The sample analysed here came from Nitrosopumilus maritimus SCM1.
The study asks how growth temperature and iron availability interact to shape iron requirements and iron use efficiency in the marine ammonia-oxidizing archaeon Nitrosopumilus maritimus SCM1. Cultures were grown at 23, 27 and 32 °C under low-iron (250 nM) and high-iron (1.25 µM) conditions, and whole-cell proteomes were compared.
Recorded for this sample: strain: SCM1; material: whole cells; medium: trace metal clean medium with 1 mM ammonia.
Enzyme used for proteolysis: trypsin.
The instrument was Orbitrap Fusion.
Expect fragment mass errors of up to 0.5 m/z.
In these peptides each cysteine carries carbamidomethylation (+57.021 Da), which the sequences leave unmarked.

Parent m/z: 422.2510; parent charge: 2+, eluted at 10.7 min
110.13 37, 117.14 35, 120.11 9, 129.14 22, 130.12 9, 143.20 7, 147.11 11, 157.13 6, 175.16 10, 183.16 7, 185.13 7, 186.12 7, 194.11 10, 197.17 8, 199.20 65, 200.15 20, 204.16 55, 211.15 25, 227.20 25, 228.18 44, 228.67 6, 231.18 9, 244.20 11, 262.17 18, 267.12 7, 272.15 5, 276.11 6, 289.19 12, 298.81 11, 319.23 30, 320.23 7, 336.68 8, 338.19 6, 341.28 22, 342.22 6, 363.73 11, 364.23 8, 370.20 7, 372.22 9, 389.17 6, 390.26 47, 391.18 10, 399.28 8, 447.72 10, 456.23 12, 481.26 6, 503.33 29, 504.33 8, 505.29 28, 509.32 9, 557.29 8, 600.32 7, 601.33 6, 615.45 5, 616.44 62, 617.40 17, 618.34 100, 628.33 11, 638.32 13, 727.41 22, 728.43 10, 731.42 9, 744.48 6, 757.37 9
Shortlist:
* VQLIADGK | 99%
Calculated monoisotopic mass: 842.4862 Da
Error: +1.5 ppm
Source protein: Zn-dependent hydrolase of the beta-lactamase fold-like protein (Nmar_0163, A9A1T8)
Organism: Nitrosopumilus maritimus
Measured neutral mass: 842.487 Da
Annotated peaks: 129.14: y1-H2O | 147.11: y1 | 186.12: y2-H2O | 204.16: y2 | 211.15: b2-NH3 | 228.18: b2 | 319.23: y3 | 341.28: b3 | 372.22: y4-H2O | 390.26: y4 | 391.18: y4 isotope | 503.33: y5 | 504.33: y5 isotope | 616.44: y6 | 617.40: y6 isotope | 727.41: y7-NH3 | 728.43: y7-NH3 isotope | 744.48: y7